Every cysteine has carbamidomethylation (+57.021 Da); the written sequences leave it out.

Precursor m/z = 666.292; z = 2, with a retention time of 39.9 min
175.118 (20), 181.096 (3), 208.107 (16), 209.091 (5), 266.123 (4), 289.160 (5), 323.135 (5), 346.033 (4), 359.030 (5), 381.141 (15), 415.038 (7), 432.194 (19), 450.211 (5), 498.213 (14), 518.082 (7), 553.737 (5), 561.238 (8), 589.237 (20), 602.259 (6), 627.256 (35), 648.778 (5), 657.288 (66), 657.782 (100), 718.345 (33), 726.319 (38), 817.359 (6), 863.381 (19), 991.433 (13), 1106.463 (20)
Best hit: QPDGAHVEYCR
Reliability: very high, 99%
Chemical formula: C55H82N18O19S | Theoretical neutral mass: 1330.5724 Da | Backbone bonds with an ion: 8 of 10 | Protein: Phospho-2-dehydro-3-deoxyheptonate aldolase (SPO1942, Q5LS28) | Location: 279-289 | Taxon: Ruegeria pomeroyi | Observed mass: 1330.569 Da | Stretches of unproven order: G4-A5, Y9-C10
Ion assignments:
175.118,y1
208.107,b2-H2O
209.091,b2-NH3
266.123,int(GAH)
323.135,b3-H2O
381.141,b4-NH3
432.194,y6++
498.213,y3
553.737,y9++
589.237,b6-NH3
602.259,y10++
627.256,y4
657.288,precursor-H2O++
657.782,precursor-NH3++
726.319,y5
817.359,b8-NH3
863.381,y6
991.433,y8
1106.463,y9

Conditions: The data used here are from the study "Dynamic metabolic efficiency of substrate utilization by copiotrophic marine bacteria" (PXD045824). Organisms in this study: Alteromonas macleodii and Ruegeria pomeroyi DSS-3. Sample conditions: strain: DSS-3; material: cells; medium: acetate. The sample was digested using trypsin. The peptides were measured on Orbitrap Fusion.